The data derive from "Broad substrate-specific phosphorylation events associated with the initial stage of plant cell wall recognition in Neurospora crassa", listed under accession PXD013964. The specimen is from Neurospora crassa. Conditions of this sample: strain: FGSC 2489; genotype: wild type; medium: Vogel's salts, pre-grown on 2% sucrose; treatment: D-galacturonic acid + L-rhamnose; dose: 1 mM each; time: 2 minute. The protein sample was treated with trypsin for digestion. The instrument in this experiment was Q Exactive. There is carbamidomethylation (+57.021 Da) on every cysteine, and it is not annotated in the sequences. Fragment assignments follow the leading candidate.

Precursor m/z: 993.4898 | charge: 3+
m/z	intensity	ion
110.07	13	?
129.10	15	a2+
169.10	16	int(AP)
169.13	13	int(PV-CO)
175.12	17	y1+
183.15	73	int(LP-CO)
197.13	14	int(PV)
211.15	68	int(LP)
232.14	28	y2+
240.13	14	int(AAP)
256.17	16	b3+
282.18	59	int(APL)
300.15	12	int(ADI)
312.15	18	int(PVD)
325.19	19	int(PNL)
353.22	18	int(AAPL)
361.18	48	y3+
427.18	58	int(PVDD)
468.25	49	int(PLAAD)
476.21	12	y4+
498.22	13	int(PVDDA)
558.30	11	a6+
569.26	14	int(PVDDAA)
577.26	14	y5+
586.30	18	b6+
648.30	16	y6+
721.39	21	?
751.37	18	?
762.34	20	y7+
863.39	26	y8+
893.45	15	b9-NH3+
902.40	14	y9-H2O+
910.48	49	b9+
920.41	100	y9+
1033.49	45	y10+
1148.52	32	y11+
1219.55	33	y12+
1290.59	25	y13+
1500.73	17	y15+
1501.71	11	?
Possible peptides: {"VGVLGCPNLPVDDAAPLAADIGTNATDEGR": 0.99}
Mods: only the fixed ones
Calculated monoisotopic mass: 2977.4451 Da
Explained intensity: 94%
Bond coverage: 17 of 29
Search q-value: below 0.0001
From protein: 3'(2'),5'-bisphosphate nucleotidase (NCU04069, Q7RZE9)
Position in protein: 237-266
Species: Neurospora crassa
Neutral mass: 2977.448 Da
Residues whose order the peaks leave open: V1-V3, L4-C6, P7-L9, P10-A15, P16-L17